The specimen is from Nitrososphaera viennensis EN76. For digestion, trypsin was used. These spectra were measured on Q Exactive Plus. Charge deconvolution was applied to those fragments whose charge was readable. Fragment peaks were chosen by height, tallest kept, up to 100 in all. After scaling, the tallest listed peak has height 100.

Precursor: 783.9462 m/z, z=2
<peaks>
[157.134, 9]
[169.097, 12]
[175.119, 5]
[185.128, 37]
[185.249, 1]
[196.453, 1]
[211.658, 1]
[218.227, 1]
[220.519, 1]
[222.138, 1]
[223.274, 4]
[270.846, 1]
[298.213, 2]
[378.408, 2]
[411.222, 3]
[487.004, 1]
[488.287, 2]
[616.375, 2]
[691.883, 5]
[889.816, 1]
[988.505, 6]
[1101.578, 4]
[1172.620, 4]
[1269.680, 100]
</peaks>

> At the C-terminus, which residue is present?
Arginine, i.e. R.

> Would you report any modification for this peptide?
No, there is none to report.

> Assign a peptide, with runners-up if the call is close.
#1 ALLPAIENEKALER [firm]

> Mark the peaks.
175.119 = y1, 488.287 = y4, 616.375 = y5, 988.505 = y8, 1101.578 = y9, 1172.620 = y10, 1269.680 = y11, 691.883 = y12++, 185.128 = b2, 298.213 = b3, 157.134 = a2, 169.097 = internal PA, 411.222 = internal PAIE

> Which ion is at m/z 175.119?
Ion y1 is the peak at m/z 175.119: the last residue (R), charge 1+.

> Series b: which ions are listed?
b2 and b3.